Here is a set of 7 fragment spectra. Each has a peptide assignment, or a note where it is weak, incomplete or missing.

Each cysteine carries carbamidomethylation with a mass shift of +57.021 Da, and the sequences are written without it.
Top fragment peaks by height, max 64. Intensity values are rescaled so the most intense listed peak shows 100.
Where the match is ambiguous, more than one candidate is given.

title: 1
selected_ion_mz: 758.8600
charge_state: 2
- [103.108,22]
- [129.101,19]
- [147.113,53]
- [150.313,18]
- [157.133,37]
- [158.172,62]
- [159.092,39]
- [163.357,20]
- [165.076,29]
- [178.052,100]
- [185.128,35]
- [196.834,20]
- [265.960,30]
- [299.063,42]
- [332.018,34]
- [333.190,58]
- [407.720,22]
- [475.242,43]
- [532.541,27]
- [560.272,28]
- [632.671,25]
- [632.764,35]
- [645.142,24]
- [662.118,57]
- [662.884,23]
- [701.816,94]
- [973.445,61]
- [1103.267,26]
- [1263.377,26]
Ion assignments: -
ID: no peptide assigned
Measured neutral mass: 1515.705 Da

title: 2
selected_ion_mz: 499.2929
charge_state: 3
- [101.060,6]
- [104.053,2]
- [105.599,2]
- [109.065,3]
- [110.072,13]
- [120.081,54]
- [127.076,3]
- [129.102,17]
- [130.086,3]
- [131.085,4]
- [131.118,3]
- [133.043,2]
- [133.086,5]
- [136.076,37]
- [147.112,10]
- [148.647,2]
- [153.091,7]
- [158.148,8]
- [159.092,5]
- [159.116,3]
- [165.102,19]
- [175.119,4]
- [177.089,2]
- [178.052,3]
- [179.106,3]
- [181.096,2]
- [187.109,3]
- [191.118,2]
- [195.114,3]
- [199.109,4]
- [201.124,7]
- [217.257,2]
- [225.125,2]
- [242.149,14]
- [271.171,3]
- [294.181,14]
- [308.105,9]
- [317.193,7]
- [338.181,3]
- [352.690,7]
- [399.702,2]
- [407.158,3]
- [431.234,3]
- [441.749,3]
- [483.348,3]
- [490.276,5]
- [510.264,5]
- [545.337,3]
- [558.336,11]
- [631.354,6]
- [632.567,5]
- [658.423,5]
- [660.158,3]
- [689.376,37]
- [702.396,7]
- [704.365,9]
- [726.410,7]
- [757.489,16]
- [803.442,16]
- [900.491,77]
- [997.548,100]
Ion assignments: -
ID: unknown
Measured neutral mass: 1494.857 Da

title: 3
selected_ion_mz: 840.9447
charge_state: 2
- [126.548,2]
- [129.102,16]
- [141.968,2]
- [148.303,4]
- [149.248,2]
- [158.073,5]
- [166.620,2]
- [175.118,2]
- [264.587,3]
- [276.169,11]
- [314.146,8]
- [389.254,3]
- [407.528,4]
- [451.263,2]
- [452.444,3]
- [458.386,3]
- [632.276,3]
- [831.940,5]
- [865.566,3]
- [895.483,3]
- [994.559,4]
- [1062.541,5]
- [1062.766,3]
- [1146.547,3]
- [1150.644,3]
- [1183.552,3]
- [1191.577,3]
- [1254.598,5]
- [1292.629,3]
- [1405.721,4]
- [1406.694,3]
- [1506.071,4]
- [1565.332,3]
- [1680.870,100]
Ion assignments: 175.12 = y1 +R; 1062.54 = y10; 1191.58 = y11 +E; 1292.63 = y12 +T; 1405.72 = y13 +L; 276.17 = b2 +FK; 389.25 = b3 +L; 831.94 = parent-H2O 2+; 1680.87 = parent
ID: FKLTETLSEDTLAGR
Est. probability: 0.90
Next best: n/a
Measured neutral mass: 1679.875 Da

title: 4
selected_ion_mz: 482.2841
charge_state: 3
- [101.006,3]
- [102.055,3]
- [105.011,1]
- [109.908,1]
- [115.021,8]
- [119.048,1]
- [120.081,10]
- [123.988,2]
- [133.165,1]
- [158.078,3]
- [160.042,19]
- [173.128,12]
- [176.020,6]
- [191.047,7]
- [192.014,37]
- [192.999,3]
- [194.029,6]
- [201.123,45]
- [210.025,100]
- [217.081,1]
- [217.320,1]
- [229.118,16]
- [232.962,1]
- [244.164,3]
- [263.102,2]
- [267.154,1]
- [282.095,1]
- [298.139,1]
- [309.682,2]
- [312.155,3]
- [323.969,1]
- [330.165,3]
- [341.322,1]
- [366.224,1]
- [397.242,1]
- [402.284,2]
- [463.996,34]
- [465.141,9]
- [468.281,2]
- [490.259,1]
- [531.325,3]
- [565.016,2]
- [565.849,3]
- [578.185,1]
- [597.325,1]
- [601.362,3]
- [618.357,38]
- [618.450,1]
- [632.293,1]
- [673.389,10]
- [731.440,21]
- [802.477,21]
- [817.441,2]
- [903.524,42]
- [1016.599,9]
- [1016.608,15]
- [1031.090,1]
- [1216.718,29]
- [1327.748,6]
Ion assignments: 402.28 = y3 +VRK; 531.33 = y4 +E; 618.36 = y5 +S; 309.68 = y5 2+; 731.44 = y6 +I; 366.22 = y6 2+; 802.48 = y7 +A; 903.52 = y8 +T; 1016.61 = y9 +L; 1216.72 = y11 +SL; 673.39 = y12 2+ +E; 229.12 = b2 +VE; 1327.75 = y12-H2O; 298.14 = b3-H2O; 201.12 = a2; 217.08 = int ES; 312.16 = int ESL-H2O; 330.17 = int ESL; 102.06 = Imm-E
ID: VESLLTAISEVRK
Est. probability: 0.99
Next best: n/a
Measured neutral mass: 1443.830 Da

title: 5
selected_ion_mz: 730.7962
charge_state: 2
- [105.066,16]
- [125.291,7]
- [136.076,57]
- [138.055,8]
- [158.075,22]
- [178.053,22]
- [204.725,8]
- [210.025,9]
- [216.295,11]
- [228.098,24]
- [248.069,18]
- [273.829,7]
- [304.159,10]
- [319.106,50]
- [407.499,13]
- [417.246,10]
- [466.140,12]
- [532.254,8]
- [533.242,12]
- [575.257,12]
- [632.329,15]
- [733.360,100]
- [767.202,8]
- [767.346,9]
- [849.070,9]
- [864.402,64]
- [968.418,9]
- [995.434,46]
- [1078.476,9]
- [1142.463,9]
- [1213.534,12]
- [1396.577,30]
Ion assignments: 304.16 = y2 +ER; 417.25 = y3 +I; 733.36 = y6 +GCV; 864.40 = y7 +M; 995.43 = y8 +M; 1142.46 = y9 +M(ox); 1213.53 = y10 +A; 248.07 = b2 +SC; 319.11 = b3 +A; 466.14 = b4 +M(ox); 1078.48 = y9-CH4SO
ID: SCAM(ox)MMGCVIER
Est. probability: 0.99
Next best: n/a
Measured neutral mass: 1459.578 Da

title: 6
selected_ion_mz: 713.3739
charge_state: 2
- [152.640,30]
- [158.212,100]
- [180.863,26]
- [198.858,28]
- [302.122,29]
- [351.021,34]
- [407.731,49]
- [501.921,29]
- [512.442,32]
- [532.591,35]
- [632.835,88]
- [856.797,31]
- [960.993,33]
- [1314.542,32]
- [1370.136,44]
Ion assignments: -
ID: no confident match
Measured neutral mass: 1424.733 Da

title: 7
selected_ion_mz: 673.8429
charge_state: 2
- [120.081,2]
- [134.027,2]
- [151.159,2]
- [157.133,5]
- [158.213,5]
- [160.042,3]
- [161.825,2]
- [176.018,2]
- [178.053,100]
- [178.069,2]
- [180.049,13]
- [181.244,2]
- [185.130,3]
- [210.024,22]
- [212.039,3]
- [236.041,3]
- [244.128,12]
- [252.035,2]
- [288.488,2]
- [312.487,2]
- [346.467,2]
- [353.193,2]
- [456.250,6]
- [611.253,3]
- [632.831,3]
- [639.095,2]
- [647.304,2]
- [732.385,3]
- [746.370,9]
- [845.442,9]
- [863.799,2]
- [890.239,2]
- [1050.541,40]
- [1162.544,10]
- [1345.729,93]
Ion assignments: 647.30 = y5; 746.37 = y6 +V; 845.44 = y7 +V; 1162.54 = y10 +GEM; 185.13 = b2 +AL; 157.13 = a2
ID: ALGEMVVQQESR
Est. probability: 0.60
Next best: n/a
Measured neutral mass: 1345.671 Da

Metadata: Taxon: Homo sapiens. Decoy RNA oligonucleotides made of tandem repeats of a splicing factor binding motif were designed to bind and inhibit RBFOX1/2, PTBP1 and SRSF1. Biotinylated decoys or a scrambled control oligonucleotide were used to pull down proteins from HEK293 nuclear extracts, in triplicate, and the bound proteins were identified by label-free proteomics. Cleaved with trypsin. Instrument | Q Exactive. The peak lists were processed by MaxQuant, which moves fragments of known charge to their 1+ m/z.